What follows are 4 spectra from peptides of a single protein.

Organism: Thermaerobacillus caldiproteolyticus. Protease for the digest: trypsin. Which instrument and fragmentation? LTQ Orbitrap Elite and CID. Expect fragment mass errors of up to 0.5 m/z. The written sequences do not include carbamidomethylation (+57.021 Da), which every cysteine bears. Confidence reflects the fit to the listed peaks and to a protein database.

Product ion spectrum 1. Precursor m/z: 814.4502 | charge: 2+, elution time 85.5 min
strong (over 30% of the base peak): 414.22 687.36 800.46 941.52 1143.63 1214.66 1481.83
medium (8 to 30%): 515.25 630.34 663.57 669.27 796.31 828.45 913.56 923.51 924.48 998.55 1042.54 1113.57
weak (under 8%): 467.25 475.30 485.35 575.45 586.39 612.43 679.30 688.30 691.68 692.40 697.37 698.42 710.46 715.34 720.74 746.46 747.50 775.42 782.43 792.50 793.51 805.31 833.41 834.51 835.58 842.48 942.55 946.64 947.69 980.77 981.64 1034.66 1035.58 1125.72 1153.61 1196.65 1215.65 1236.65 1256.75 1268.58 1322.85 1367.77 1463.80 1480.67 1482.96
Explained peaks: y4 414.22; y5 515.25; y6 630.34; y7 687.36; y8 800.46; y9 913.56; y10 1042.54; y11 1143.63; y12 1256.75; b5 485.35; b6 586.39; b7 715.34; b8 828.45; b9 941.52; b10 998.55; b11 1113.57; b12 1214.66; b15 1481.83; y6-H2O 612.43; y7-H2O 669.27; y8-H2O 782.43; y13-H2O²⁺ 663.57; b5-H2O 467.25; b7-H2O 697.37; b9-H2O 923.51; b12-H2O 1196.65; b15-H2O 1463.80; y7+i 688.30; b9+i 942.55; b12+i 1215.65; b15+i 1482.96
Top hit: AVNSITELIGDTPAVK, probability 99%

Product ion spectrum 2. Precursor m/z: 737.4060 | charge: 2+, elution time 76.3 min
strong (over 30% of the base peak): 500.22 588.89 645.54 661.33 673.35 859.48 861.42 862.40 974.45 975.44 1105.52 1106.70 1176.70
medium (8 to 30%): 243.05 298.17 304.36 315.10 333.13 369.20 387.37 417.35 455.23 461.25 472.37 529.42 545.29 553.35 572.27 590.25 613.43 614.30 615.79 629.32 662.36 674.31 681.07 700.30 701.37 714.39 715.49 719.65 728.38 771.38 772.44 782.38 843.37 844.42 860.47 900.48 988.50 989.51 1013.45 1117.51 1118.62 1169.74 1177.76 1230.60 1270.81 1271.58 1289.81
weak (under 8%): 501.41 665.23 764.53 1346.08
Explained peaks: y3 333.13; y4 461.25; y5 590.25; y6 661.33; y8 861.42; y9 974.45; y10 1105.52; y10²⁺ 553.35; y11 1176.70; y11²⁺ 588.89; y12²⁺ 645.54; y13²⁺ 681.07; b3 298.17; b4 369.20; b5 500.22; b6 613.43; b10 1013.45; y3-H2O 315.10; y5-H2O 572.27; y8-H2O 843.37; a5 472.37; y7-H2O or a7 714.39; parent-H2O²⁺ 728.38; b5+i 501.41; y6+i 662.36; y8+i 862.40; y9+i 975.44; y10+i 1106.70; y11+i 1177.76
Top hit: IALAMIEAAEKEGK, probability 99%

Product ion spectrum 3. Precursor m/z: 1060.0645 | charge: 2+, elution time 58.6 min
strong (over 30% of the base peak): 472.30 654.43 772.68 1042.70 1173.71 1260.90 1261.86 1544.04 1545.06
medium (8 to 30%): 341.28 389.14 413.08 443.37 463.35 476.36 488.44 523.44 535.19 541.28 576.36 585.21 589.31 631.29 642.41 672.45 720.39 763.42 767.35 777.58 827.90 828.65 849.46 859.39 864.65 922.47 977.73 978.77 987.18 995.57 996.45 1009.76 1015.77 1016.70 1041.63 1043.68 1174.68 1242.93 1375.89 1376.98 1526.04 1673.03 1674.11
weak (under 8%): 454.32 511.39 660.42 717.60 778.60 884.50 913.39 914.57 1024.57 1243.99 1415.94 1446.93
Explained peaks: y5 535.19; y7 720.39; y8 777.58; y9 864.65; y10 977.73; y12 1173.71; y13 1260.90; y13²⁺ 631.29; y14 1375.89; y15 1446.93; y16 1544.04; y16²⁺ 772.68; y17 1673.03; y19²⁺ 922.47; b5 576.36; b8 859.39; b20²⁺ 987.18; y13-H2O 1242.93; y16-H2O 1526.04; y19-H2O²⁺ 913.39; y8+i 778.60; y10+i 978.77; y12+i 1174.68; y13-H2O+i 1243.99; y13+i 1261.86; y14+i 1376.98; y16+i 1545.06; y17+i 1674.11
Top hit: IYAVEPADSPVLSGGKPGPHK, probability 99%

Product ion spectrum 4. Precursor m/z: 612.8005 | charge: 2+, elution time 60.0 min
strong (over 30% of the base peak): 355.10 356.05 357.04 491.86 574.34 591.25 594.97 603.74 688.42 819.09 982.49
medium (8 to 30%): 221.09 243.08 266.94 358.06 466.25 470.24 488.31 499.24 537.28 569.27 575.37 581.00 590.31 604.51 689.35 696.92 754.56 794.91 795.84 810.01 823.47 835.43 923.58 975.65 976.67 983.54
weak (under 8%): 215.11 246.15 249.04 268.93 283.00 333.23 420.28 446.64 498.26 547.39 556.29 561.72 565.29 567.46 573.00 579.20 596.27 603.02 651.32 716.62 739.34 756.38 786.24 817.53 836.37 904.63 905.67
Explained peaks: y2 246.15; y3 333.23; y4 420.28; y6 574.34; y7 688.42; y8 835.43; y9 982.49; y9²⁺ 491.86; b2 243.08; b4 537.28; b5 651.32; y8-H2O 817.53; a2 215.11; parent-H2O²⁺ 603.74; y6+i 575.37; y7+i 689.35; y8+i 836.37; y9+i 983.54
Top hit: LEFM[+15.9949]NPGSSVK, probability 99%

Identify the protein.
Cysteine synthase (HNR31_003544, A0A7W0BZF2).

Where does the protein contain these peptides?
AVNSITELIGDTPAVK (4-19), LEFMNPGSSVK (35-45), IALAMIEAAEKEGK (48-61), IYAVEPADSPVLSGGKPGPHK (199-219).

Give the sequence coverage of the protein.
62 of 308 residues; coverage 20%.